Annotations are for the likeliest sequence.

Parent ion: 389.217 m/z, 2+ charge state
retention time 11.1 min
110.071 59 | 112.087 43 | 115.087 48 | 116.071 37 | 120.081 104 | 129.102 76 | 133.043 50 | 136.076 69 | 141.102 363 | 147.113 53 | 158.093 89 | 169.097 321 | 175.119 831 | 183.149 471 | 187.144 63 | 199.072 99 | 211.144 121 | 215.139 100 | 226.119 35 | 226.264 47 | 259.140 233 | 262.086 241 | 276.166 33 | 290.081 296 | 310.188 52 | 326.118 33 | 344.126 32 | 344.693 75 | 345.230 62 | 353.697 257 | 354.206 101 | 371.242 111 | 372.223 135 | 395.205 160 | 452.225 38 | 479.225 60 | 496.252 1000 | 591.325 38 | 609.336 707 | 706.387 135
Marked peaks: y_1 +R = 175.119 | y_3 +GY = 395.205 | y_4 +T = 496.252 | y_5 +I = 609.336 | y_6 +P = 706.387 | y_6++ = 353.697 | b_2 +AP = 169.097 | y_1-NH3 = 158.093 | y_4-NH3 = 479.225 | y_5-H2O = 591.325 | y_6-H2O++ = 344.693 | a_2 = 141.102 | int(PI-CO) = 183.149 | int(IT-CO) = 187.144 | int(PI) = 211.144 | int(IT) = 215.139 | R-NH3 immonium = 112.087 | Y immonium = 136.076
Top candidate: APITGYR
Est. probability: 99%
Molecular formula: C35H56N10O10
Calculated monoisotopic mass: 776.4181 Da
Cleavages seen: 5 of 6
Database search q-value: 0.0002
Protein's organism: Homo sapiens
Measured neutral mass: 776.419 Da

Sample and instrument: Protease: trypsin. Instrument used: Orbitrap Exploris 480.